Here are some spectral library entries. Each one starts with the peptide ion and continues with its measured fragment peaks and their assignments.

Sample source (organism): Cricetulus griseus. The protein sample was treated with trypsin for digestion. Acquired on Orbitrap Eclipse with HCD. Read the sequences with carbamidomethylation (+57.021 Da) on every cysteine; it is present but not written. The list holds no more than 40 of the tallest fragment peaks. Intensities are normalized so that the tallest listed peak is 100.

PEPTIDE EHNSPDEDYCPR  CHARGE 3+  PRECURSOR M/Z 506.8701
129.102 22
136.076 34 imm(Y)
147.113 13
155.081 11
175.119 53 y1
181.622 36
181.632 15
213.087 15
249.123 23
254.161 13 y2-H2O
260.119 10
267.109 10 b2
272.172 42 y2
301.059 13
369.189 17
382.515 10
404.856 11
414.866 100
418.995 10
420.992 16
426.189 27
432.203 46 y3
450.173 24 b4-H2O
468.184 34 b4
498.723 13
573.269 31
589.791 15
595.266 56 y4
609.794 11
620.760 10
621.795 78
638.780 22
647.847 25
673.810 24
678.274 12
680.263 16 b6
710.293 33 y5
718.348 15
839.338 19 y6
924.332 16 b8
Posterior probability: 99%

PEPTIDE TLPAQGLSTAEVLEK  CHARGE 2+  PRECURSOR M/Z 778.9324
141.102 7 int(PA-CO)
147.113 4 y1
169.097 12 int(PA)
186.124 3
187.144 23 a2
200.103 2 int(AQ)
215.139 7 b2
258.145 3 y2-H2O
269.161 2
276.156 5 y2
297.156 23 int(PAQ)
299.172 2 int(QGL)
312.192 2 b3
354.178 6 int(PAQG)
389.241 7 y3
439.267 5
467.262 8 int(PAQGL)
488.309 5 y4
554.295 2 int(PAQGLS)
578.815 10 y11-H2O²⁺
587.821 6 y11²⁺
617.352 3 y5
623.339 2 y12²⁺
662.860 5 y13-H2O²⁺
663.355 9 y13-NH3²⁺
671.866 100 y13²⁺
688.389 6 y6
728.407 3 y14²⁺
789.436 9 y7
855.422 5
876.468 29 y8
954.490 5
989.553 9 y9
1046.574 39 y10
1067.572 3
1157.608 7 y11-NH3
1174.633 15 y11
1196.616 2
1245.669 11 y12
1342.721 21 y13
Posterior probability: 99%